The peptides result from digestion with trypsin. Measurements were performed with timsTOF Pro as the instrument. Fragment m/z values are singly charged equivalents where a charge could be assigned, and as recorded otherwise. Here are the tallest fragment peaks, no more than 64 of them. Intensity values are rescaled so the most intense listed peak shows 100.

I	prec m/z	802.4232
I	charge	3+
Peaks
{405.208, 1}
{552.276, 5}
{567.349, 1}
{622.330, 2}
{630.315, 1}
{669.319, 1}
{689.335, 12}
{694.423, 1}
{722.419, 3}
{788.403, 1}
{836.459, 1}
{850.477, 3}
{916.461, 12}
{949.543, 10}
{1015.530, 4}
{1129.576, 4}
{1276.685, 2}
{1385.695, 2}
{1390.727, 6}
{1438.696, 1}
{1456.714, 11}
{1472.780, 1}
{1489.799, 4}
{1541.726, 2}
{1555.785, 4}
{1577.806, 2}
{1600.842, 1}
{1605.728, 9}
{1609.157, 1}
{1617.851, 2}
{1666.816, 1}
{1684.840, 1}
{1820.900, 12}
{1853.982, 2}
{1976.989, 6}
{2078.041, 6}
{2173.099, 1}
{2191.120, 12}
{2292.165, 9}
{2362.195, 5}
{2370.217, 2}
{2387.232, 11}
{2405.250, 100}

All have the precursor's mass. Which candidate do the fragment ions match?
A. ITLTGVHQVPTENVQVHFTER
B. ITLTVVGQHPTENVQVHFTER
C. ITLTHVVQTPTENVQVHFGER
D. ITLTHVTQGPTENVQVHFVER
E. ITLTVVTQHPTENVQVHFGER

Answer A: ITLTGVHQVPTENVQVHFTER.

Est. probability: 0.99
Labelled peaks: 405.208 [y3]; 552.276 [y4]; 689.335 [y5]; 788.403 [y6]; 916.461 [y7]; 1015.530 [y8]; 1129.576 [y9]; 1456.714 [y12]; 1555.785 [y13]; 1820.900 [y15]; 1976.989 [y17]; 2078.041 [y18]; 2191.120 [y19]; 2292.165 [y20]; 722.419 [b7]; 850.477 [b8]; 949.543 [b9]; 1276.685 [b12]; 1390.727 [b13]; 1489.799 [b14]; 1617.851 [b15]; 1853.982 [b17]; 1438.696 [y12-H2O]; 1666.816 [y14-NH3]; 2173.099 [y19-H2O]; 567.349 [b6-H2O]; 1472.780 [b14-NH3]; 1600.842 [b15-NH3]; 694.423 [a7]; 2405.250 [prec]; 669.319 [internal PTENVQ]